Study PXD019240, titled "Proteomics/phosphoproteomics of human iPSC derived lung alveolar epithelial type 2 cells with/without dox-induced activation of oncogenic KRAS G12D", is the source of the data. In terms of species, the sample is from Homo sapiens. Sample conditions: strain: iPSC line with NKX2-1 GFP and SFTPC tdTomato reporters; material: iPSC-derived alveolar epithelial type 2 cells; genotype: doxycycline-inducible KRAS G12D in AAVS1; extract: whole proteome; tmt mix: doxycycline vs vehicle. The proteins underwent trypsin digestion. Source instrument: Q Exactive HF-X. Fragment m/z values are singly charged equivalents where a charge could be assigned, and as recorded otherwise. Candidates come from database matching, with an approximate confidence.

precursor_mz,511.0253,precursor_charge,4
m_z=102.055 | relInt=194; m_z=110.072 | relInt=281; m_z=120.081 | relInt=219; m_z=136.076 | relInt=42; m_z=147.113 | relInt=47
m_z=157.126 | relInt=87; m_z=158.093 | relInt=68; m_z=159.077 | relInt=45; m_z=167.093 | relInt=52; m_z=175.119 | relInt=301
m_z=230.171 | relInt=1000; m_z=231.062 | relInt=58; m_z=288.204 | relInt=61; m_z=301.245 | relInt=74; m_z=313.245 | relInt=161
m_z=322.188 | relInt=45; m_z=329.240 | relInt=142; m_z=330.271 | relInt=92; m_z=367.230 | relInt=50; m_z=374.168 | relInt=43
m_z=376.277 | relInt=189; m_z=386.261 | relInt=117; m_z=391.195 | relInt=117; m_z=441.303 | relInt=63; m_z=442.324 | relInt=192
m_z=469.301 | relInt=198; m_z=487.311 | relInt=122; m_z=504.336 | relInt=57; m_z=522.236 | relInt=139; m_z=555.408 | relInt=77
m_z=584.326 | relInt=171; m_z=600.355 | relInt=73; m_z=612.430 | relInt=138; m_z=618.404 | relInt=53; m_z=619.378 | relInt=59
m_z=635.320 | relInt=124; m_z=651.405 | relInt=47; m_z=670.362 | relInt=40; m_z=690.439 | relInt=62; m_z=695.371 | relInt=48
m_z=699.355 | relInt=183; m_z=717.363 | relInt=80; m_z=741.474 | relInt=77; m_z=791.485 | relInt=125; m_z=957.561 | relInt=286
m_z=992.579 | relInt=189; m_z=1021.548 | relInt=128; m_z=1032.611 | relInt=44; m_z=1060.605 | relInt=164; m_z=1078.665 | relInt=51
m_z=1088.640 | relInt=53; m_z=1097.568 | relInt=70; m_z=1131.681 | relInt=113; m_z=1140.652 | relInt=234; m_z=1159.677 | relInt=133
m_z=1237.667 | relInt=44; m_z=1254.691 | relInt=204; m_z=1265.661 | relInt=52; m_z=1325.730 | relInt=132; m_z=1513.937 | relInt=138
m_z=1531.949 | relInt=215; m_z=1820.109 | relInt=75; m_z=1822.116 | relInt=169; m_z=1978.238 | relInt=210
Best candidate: EK[+229.1629]DDANFK[+229.1629]LMSER
Match confidence: 99%
Formula: C82[13C]8H147N21[15N]2O28S
Theoretical neutral mass: 2040.0716 Da
Precursor mass error: +0.3 ppm
Cleavages seen: 7 of 12
Residues whose order the peaks leave open: E1-K2, A5-F7, S11-E12
Ion assignments: 230.171 is tag ion; 175.119 is y1; 120.081 is Imm-F; 469.301 is b2-H2O; 102.055 is a1; 992.579 is y6; 699.355 is b4-H2O; 584.326 is b3-H2O; 522.236 is y4; 635.320 is y5; 487.311 is b2; 391.195 is y3; 717.363 is b4; 158.093 is y1-NH3; 619.378 is int(NFK[+229.1629]); 695.371 is b8-NH3 2+; 374.168 is y3-NH3